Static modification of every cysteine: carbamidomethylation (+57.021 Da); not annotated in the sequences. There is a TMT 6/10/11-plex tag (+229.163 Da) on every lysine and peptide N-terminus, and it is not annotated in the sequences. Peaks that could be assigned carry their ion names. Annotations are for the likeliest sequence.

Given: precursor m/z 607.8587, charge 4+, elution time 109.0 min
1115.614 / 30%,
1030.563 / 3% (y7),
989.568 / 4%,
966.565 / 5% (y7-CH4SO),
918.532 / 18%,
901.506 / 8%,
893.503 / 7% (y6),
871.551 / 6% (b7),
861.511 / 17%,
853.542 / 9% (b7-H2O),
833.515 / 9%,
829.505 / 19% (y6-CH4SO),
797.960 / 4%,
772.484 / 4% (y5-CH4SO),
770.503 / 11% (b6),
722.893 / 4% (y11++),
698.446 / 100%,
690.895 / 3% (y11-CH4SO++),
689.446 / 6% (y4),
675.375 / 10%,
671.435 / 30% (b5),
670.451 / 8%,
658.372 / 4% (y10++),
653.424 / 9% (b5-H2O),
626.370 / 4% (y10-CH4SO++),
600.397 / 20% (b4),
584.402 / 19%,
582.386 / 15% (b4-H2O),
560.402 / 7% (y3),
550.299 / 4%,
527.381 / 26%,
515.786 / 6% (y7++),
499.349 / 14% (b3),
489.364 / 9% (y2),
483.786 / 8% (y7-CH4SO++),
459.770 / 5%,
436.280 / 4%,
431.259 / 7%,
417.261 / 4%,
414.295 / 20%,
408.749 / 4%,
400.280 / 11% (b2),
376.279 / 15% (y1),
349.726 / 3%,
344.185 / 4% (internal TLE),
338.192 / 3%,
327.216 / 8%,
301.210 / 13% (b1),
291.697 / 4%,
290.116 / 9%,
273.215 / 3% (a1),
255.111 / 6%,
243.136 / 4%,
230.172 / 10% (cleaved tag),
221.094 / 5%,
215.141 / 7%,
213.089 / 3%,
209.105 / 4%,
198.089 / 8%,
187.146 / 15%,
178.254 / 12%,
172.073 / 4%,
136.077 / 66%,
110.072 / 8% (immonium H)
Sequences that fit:
- AVVTAVTLETLAHGM[+15.9949]EALK: 0.99
Chemical formula: C102[13C]8H188N24[15N]2O32S
Calculated mass: 2427.3813 Da
Precursor mass error: +10.0 ppm
Cleavages seen: 15 of 18
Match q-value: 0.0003
Protein: Precorrin-6y C5,15-methyltransferase (Decarboxylating), CbiE subunit (Dhaf_1296, B8G234)
Species: Desulfitobacterium hafniense
Neutral mass: 2427.406 Da
Stretches of unproven order: T10-A12, G14-M15

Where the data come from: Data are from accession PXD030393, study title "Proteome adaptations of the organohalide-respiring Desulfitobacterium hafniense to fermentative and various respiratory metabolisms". Organism of origin: Desulfitobacterium hafniense DCB-2. Recorded for this sample: strain: DCB-2; material: cells; extract: OFF-Gel peptide fraction; fraction: 05. Protease: trypsin. Data were collected with HCD fragmentation on Orbitrap Fusion Lumos.